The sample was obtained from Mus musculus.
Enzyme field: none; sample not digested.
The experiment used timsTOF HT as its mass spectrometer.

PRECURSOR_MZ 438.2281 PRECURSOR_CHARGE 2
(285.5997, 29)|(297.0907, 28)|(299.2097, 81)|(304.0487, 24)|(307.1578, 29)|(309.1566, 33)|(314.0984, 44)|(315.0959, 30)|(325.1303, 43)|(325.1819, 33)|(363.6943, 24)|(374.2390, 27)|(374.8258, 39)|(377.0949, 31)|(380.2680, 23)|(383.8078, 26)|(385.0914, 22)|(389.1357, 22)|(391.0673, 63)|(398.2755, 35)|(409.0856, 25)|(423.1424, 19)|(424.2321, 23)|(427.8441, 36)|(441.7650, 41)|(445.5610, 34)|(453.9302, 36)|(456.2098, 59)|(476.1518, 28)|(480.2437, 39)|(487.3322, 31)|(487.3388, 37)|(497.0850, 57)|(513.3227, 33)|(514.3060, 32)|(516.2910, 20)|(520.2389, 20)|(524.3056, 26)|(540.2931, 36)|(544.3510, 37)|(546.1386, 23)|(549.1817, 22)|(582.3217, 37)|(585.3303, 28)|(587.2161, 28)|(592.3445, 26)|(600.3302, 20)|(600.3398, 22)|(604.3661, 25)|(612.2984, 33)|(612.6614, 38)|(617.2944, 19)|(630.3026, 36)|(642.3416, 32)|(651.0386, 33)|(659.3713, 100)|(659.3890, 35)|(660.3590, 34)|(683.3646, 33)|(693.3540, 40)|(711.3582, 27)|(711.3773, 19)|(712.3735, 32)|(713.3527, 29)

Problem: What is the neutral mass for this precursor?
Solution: Take the m/z, subtract 1.00728, multiply what remains by 2, and you get 874.442 Da.

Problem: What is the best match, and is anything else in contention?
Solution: ESDGIKVAG
Estimated probability: 0.99

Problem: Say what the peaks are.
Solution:
y(7): 659.37
b(3)-H2O: 314.10
y(6): 544.35
b(6): 630.30
b(6)-H2O: 612.30
y(7)-NH3: 642.34
y(5): 487.33
y(4): 374.24
b(7)-H2O: 711.36
b(4): 389.14

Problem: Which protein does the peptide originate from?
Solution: Carbamoyl-phosphate synthase [ammonia], mitochondrial (Cps1, Q8C196), residues 122 to 130.

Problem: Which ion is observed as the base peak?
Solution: The annotation at m/z 659.3713 is y(7), which stands for the last 7 residues (DGIKVAG), charge 1+.

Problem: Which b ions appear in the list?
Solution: b4 and b6.